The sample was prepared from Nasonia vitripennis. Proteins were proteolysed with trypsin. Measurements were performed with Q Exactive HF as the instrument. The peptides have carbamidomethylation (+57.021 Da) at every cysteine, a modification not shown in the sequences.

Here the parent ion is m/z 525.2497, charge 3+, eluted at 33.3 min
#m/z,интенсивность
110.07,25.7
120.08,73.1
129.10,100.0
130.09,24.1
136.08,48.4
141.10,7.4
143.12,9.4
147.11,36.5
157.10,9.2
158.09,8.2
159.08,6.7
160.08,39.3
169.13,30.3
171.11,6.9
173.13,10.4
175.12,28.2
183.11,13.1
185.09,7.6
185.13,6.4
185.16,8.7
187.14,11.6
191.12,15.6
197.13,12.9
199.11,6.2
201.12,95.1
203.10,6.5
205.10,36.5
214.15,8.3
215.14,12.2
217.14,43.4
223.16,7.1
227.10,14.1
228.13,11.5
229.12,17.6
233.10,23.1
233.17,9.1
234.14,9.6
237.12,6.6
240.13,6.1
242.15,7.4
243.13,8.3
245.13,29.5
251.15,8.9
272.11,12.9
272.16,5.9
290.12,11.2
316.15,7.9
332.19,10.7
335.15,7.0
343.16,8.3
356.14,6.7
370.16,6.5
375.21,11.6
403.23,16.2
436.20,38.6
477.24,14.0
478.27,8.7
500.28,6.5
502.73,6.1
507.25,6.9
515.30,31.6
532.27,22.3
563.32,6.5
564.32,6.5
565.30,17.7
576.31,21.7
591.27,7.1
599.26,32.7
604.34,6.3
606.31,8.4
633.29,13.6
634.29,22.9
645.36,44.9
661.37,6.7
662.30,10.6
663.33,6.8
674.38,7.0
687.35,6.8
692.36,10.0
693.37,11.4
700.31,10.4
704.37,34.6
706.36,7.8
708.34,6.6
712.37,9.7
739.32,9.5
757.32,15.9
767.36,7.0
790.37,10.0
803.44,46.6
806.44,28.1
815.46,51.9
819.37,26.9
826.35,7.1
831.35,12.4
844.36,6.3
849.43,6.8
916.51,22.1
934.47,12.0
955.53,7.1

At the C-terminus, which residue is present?
Arginine, R.

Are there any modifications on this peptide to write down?
No, there is none to report.

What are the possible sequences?
EVKPEFSGTYTCR (confident, 99%)

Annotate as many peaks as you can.
imm F 120.08 | imm Y 136.08 | y1-NH3 158.09 | y1 175.12 | a2 201.12 | b2 229.12 | y2 335.15 | y6-H2O²⁺ 370.16 | y3 436.20 | b5-H2O 565.30 | y4 599.26 | y5 700.31 | b6-H2O 712.37 | y6-H2O 739.32 | y6 757.32 | y7-H2O 826.35 | y7 844.36

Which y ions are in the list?
y1, y2, y3, y4, y5, y6 and y7.

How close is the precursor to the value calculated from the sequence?
The theoretical value, m/z 525.2487, yields a relative error of +1.9 ppm.

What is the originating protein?
Titin (A0A7M7QQV0), residues 7410 to 7422; it is shared, with other genes numbering 6.

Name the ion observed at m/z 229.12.
m/z 229.12 is assigned as b2, that is, the first 2 residues (EV), charge 1+.